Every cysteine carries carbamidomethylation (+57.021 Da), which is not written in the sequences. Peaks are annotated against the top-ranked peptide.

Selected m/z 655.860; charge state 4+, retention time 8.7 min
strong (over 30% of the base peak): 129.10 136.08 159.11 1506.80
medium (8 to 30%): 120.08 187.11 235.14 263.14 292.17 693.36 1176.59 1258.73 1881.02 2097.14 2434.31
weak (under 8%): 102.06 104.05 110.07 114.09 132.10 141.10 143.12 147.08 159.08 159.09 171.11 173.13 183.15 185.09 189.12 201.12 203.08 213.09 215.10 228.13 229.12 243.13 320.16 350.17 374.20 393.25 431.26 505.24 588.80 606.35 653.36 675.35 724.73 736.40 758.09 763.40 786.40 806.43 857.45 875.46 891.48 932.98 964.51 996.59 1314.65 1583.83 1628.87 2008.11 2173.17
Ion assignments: 132.10 y1, 189.12 y2, 320.16 y3, 693.36 y7, 806.43 y8, 964.51 y10, 1176.59 y12, 588.80 y12(2+), 891.48 y17(2+), 1881.02 y18, 724.73 y20(3+), 2434.31 y22, 187.11 b2, 350.17 b3, 114.09 y1-18, 171.11 y2-18, 675.35 y7-18, 159.11 a2, 159.08 int(TG), 173.13 int(IS-28), 185.09 int(PD-28), 201.12 int(IS), 203.08 int(AM), 213.09 int(PD), 228.13 int(QV), 235.14 int(VY-28), 263.14 int(VY), 292.17 int(YK), 374.20 int(SSKA), 104.05 imm M, 110.07 imm H, 136.08 imm Y
Proposed peptide: SVYVYKVLKQVHPDTGISSKAMGI (prob. 0.99)
PTMs: none
Calculated mass: 2619.4094 Da
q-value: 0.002

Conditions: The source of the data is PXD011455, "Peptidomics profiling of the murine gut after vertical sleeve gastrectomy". The material is from Mus musculus. Conditions of this sample: extract: 80% acetonitrile supernatant, HLB solid phase extraction, reduced and alkylated peptides. The samples were not digested with a protease. Mass spectrometer: Q Exactive.